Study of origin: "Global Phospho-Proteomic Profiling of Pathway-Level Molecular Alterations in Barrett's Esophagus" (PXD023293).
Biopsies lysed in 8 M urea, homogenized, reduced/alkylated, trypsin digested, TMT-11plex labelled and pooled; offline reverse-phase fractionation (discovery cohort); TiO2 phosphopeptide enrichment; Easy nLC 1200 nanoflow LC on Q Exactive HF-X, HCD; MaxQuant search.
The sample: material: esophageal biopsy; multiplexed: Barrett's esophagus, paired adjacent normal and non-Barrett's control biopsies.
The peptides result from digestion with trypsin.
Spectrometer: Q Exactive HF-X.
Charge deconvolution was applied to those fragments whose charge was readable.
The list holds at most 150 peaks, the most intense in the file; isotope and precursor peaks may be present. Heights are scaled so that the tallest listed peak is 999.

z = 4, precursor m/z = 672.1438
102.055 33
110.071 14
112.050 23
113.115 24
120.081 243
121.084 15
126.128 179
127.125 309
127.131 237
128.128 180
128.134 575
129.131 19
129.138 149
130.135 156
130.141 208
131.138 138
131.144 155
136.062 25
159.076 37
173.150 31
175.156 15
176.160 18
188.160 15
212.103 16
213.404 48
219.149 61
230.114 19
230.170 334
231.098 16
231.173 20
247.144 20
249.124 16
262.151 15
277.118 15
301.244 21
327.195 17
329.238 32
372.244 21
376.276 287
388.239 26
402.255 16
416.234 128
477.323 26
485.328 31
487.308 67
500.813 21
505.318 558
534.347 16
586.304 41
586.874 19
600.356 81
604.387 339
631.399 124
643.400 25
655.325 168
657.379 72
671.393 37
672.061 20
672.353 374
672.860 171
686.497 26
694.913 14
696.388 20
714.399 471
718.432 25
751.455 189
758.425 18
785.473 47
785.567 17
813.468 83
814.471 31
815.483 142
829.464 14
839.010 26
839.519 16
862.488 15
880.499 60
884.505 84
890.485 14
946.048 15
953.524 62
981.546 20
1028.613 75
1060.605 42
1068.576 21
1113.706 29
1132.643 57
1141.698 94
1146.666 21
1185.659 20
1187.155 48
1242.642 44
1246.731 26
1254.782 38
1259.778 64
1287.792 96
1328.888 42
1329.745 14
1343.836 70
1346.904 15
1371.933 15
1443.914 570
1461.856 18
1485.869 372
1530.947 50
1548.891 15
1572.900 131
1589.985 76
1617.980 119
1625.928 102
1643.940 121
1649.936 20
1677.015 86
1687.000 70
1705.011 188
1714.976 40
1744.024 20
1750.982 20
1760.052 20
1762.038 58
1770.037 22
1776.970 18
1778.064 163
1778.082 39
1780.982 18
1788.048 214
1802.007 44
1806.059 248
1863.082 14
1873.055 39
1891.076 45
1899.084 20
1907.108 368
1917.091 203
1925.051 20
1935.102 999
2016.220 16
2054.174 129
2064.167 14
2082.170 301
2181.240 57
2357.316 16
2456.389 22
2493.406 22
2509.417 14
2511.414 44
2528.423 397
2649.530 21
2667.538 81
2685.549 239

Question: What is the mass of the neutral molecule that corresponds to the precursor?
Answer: Result 2684.546 Da; calc: (m/z − 1.00728) × 4.

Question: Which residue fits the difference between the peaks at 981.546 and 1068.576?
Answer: The distance between the peaks is 87.030, which fits the residue mass of serine (S), 87.032.

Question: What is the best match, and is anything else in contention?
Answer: [+229.1629]-VK[+229.1629]VGK[+229.1629]EDSSSTEFVEK[+229.1629] - 99%

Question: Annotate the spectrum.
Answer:
376.276 y1+
505.318 y2+
604.387 y3+
751.455 y4+
880.499 y5+
981.546 y6+
1068.576 y7+
1242.642 y9+
2357.316 y15+
329.238 b1+
686.497 b2+
785.567 b3+
1328.888 b6+
1443.914 b7+
1530.947 b8+
1617.980 b9+
1705.011 b10+
1806.059 b11+
1935.102 b12+
2082.170 b13+
2181.240 b14+
487.308 y2-H2O+
862.488 y5-H2O+
1687.000 b10-H2O+
1788.048 b11-H2O+
1917.091 b12-H2O+
2064.167 b13-H2O+
301.244 a1+
1589.985 a9+
1677.015 a10+
1778.064 a11+
1907.108 a12+
2054.174 a13+
2685.549 prec+
219.149 int(FV-CO)
231.098 int(TE)
247.144 int(FV)
249.124 int(EF-CO)
277.118 int(EF)
643.400 int(VGK[+229.1629]E)
102.055 E immonium
120.081 F immonium
230.170 intact tag
126.128 tag reporter
127.125 tag reporter
127.131 tag reporter
128.128 tag reporter
128.134 tag reporter
129.131 tag reporter
129.138 tag reporter
130.135 tag reporter
130.141 tag reporter
131.138 tag reporter
131.144 tag reporter
121.084 F immonium isotope
231.173 intact tag isotope